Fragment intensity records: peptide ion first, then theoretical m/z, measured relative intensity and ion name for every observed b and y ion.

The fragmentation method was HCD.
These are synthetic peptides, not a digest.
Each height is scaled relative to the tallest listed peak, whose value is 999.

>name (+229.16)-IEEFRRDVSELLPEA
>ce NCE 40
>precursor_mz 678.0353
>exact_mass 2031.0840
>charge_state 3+
| Peak m/z | I(rel) | annotation |
| :-: | :-: | :-: |
| 219.0975 | 100 | y2 |
| 316.1503 | 659 | y3 |
| 343.2543 | 90 | b1 |
| 429.2344 | 30 | y4 |
| 452.7581 | 30 | b5 2+ |
| 472.2969 | 160 | b2 |
| 530.8087 | 70 | b6 2+ |
| 588.3221 | 140 | b7 2+ |
| 601.3395 | 210 | b3 |
| 637.8564 | 30 | b8 2+ |
| 681.3724 | 80 | b9 2+ |
| 716.3832 | 60 | y12 2+ |
| 745.8937 | 999 | b10 2+ |
| 748.4079 | 20 | b4 |
| 802.4357 | 340 | b11 2+ |
| 858.9777 | 80 | b12 2+ |
| 904.5090 | 30 | b5 |
$$$$

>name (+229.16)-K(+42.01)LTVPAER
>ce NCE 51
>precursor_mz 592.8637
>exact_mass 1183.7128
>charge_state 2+
| Peak m/z | I(rel) | annotation |
| :-: | :-: | :-: |
| 175.1190 | 869 | y1 |
| 304.1616 | 50 | y2 |
| 357.2416 | 30 | b4 2+ |
| 375.1987 | 30 | y3 |
| 400.2757 | 999 | b1 |
| 472.2514 | 320 | y4 |
| 513.3598 | 470 | b2 |
| 571.3198 | 60 | y5 |
| 614.4075 | 460 | b3 |
| 672.3675 | 50 | y6 |
| 713.4759 | 90 | b4 |
| 785.4516 | 70 | y7 |
$$$$

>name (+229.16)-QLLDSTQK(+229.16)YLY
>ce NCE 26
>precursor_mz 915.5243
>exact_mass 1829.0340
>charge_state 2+
| Peak m/z | I(rel) | annotation |
| :-: | :-: | :-: |
| 358.2288 | 160 | b1 |
| 471.3128 | 140 | b2 |
| 584.3969 | 100 | b3 |
| 686.9136 | 270 | b8 2+ |
| 699.4238 | 410 | b4 |
| 768.4453 | 579 | b9 2+ |
| 786.4559 | 30 | b5 |
| 815.4865 | 90 | y4 |
| 824.9874 | 999 | b10 2+ |
| 887.5035 | 90 | b6 |
| 943.5450 | 40 | y5 |
| 1015.5621 | 80 | b7 |
| 1044.5928 | 50 | y6 |
| 1131.6248 | 410 | y7 |
| 1246.6517 | 180 | y8 |
| 1359.7357 | 170 | y9 |
| 1472.8198 | 220 | y10 |
$$$$

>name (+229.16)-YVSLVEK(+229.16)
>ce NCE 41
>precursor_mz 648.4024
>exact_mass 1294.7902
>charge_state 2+
| Peak m/z | I(rel) | annotation |
| :-: | :-: | :-: |
| 376.2757 | 619 | y1 |
| 393.2336 | 999 | b1 |
| 492.3019 | 420 | b2 |
| 505.3183 | 450 | y2 |
| 579.3340 | 470 | b3 |
| 604.3867 | 270 | y3 |
| 692.4180 | 260 | b4 |
| 717.4708 | 100 | y4 |
| 791.4865 | 130 | b5 |
| 804.5028 | 210 | y5 |
| 903.5712 | 120 | y6 |
| 920.5291 | 60 | b6 |
$$$$

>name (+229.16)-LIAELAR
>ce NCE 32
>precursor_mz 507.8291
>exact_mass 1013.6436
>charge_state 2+
| Peak m/z | I(rel) | annotation |
| :-: | :-: | :-: |
| 175.1190 | 939 | y1 |
| 246.1561 | 30 | y2 |
| 343.2543 | 350 | b1 |
| 359.2401 | 410 | y3 |
| 456.3383 | 220 | b2 |
| 488.2827 | 50 | y4 |
| 527.3754 | 200 | b3 |
| 559.3198 | 210 | y5 |
| 656.4180 | 999 | b4 |
| 672.4039 | 440 | y6 |
| 769.5021 | 579 | b5 |
| 840.5392 | 450 | b6 |
$$$$

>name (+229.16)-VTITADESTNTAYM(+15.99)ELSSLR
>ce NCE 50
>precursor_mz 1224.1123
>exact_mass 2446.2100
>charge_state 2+
| Peak m/z | I(rel) | annotation |
| :-: | :-: | :-: |
| 175.1190 | 509 | y1 |
| 288.2030 | 130 | y2 |
| 329.2386 | 999 | b1 |
| 375.2350 | 110 | y3 |
| 430.2863 | 829 | b2 |
| 462.2671 | 60 | y4 |
| 543.3704 | 290 | b3 |
| 575.3511 | 180 | y5 |
| 644.4180 | 230 | b4 |
| 704.3937 | 70 | y6 |
| 715.4551 | 130 | b5 |
| 830.4821 | 310 | b6 |
| 959.5247 | 150 | b7 |
| 1046.5568 | 70 | b8 |
$$$$

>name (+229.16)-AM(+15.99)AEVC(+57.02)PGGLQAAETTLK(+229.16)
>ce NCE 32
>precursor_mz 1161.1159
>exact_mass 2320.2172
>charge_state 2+
| Peak m/z | I(rel) | annotation |
| :-: | :-: | :-: |
| 301.2073 | 322 | b1 |
| 376.2757 | 999 | y1 |
| 448.2427 | 186 | b2 |
| 489.3598 | 372 | y2 |
| 519.2798 | 135 | b3 |
| 590.4075 | 322 | y3 |
| 648.3224 | 542 | b4 |
| 691.4551 | 525 | y4 |
| 707.9088 | 102 | y12 2+ |
| 747.3909 | 559 | b5 |
| 787.9241 | 119 | y13 2+ |
| 820.4977 | 322 | y5 |
| 891.5349 | 390 | y6 |
| 907.4215 | 813 | b6 |
| 962.5720 | 288 | y7 |
| 1061.4957 | 85 | b8 |
| 1090.6306 | 237 | y8 |
| 1118.5172 | 85 | b9 |
| 1203.7146 | 68 | y9 |
| 1231.6012 | 152 | b10 |
| 1260.7361 | 135 | y10 |
| 1317.7576 | 102 | y11 |
| 1359.6598 | 51 | b11 |
| 1414.8103 | 796 | y12 |
| 1574.8409 | 254 | y13 |
| 1673.9094 | 85 | y14 |
$$$$

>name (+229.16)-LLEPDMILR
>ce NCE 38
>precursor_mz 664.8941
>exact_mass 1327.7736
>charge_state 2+
| Peak m/z | I(rel) | annotation |
| :-: | :-: | :-: |
| 175.1190 | 699 | y1 |
| 288.2030 | 70 | y2 |
| 343.2543 | 539 | b1 |
| 401.2871 | 40 | y3 |
| 456.3383 | 320 | b2 |
| 532.3276 | 999 | y4 |
| 585.3809 | 629 | b3 |
| 647.3545 | 20 | y5 |
| 682.4337 | 10 | b4 |
| 744.4073 | 539 | y6 |
| 797.4606 | 749 | b5 |
| 873.4499 | 120 | y7 |
| 928.5011 | 360 | b6 |
| 986.5339 | 270 | y8 |
| 1041.5852 | 130 | b7 |
| 1154.6692 | 80 | b8 |
$$$$

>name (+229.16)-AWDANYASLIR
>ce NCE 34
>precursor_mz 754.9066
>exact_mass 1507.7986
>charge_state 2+
| Peak m/z | I(rel) | annotation |
| :-: | :-: | :-: |
| 175.1190 | 659 | y1 |
| 288.2030 | 60 | y2 |
| 301.2073 | 679 | b1 |
| 401.2871 | 50 | y3 |
| 487.2866 | 170 | b2 |
| 559.3562 | 80 | y5 |
| 602.3136 | 999 | b3 |
| 673.3507 | 130 | b4 |
| 722.4196 | 60 | y6 |
| 787.3936 | 400 | b5 |
| 836.4625 | 80 | y7 |
| 907.4996 | 899 | y8 |
| 950.4570 | 140 | b6 |
| 1021.4941 | 140 | b7 |
| 1022.5266 | 260 | y9 |
| 1108.5261 | 200 | b8 |
| 1208.6058 | 340 | y10 |
| 1221.6101 | 100 | b9 |
| 1334.6942 | 120 | b10 |
$$$$

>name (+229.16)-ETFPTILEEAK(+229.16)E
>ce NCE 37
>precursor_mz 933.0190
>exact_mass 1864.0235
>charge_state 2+
| Peak m/z | I(rel) | annotation |
| :-: | :-: | :-: |
| 359.2128 | 519 | b1 |
| 460.2605 | 799 | b2 |
| 505.3183 | 260 | y2 |
| 576.3555 | 470 | y3 |
| 607.3289 | 749 | b3 |
| 704.3817 | 90 | b4 |
| 705.3980 | 290 | y4 |
| 805.4293 | 300 | b5 |
| 834.4406 | 340 | y5 |
| 859.4925 | 170 | b11 2+ |
| 918.5134 | 310 | b6 |
| 947.5247 | 539 | y6 |
| 1031.5974 | 210 | b7 |
| 1060.6088 | 190 | y7 |
| 1160.6400 | 180 | b8 |
| 1161.6565 | 230 | y8 |
| 1258.7092 | 999 | y9 |
| 1289.6826 | 160 | b9 |
| 1360.7197 | 100 | b10 |
| 1405.7776 | 230 | y10 |
| 1506.8253 | 210 | y11 |
$$$$

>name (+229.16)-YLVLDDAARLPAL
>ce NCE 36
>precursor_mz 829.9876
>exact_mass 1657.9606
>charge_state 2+
| Peak m/z | I(rel) | annotation |
| :-: | :-: | :-: |
| 203.1390 | 50 | y2 |
| 300.1918 | 430 | y3 |
| 393.2336 | 999 | b1 |
| 413.2758 | 90 | y4 |
| 506.3176 | 829 | b2 |
| 569.3770 | 60 | y5 |
| 605.3860 | 709 | b3 |
| 623.8533 | 729 | b9 2+ |
| 640.4141 | 50 | y6 |
| 680.3953 | 160 | b10 2+ |
| 711.4512 | 989 | y7 |
| 718.4701 | 240 | b4 |
| 728.9217 | 50 | b11 2+ |
| 764.4402 | 90 | b12 2+ |
| 826.4781 | 679 | y8 |
| 833.4970 | 450 | b5 |
| 941.5051 | 210 | y9 |
| 948.5240 | 509 | b6 |
| 1019.5611 | 120 | b7 |
| 1054.5891 | 290 | y10 |
| 1090.5981 | 100 | b8 |
| 1153.6576 | 330 | y11 |
| 1246.6993 | 20 | b9 |
| 1266.7416 | 290 | y12 |
$$$$

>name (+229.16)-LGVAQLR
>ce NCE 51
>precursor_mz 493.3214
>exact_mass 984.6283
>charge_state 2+
| Peak m/z | I(rel) | annotation |
| :-: | :-: | :-: |
| 175.1190 | 789 | y1 |
| 244.1530 | 60 | y4 2+ |
| 288.2030 | 130 | y2 |
| 343.2543 | 300 | b1 |
| 400.2757 | 999 | b2 |
| 416.2616 | 40 | y3 |
| 487.2987 | 50 | y4 |
| 499.3441 | 949 | b3 |
| 570.3813 | 330 | b4 |
| 586.3671 | 20 | y5 |
| 643.3886 | 80 | y6 |
| 698.4398 | 50 | b5 |
$$$$

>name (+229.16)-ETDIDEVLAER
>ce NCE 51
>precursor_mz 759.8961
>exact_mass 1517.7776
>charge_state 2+
| Peak m/z | I(rel) | annotation |
| :-: | :-: | :-: |
| 175.1190 | 719 | y1 |
| 304.1616 | 60 | y2 |
| 359.2128 | 320 | b1 |
| 375.1987 | 60 | y3 |
| 460.2605 | 100 | b2 |
| 488.2827 | 40 | y4 |
| 575.2874 | 999 | b3 |
| 587.3511 | 70 | y5 |
| 688.3715 | 130 | b4 |
| 716.3937 | 90 | y6 |
| 803.3984 | 729 | b5 |
| 932.4410 | 160 | b6 |
| 944.5048 | 20 | y8 |
$$$$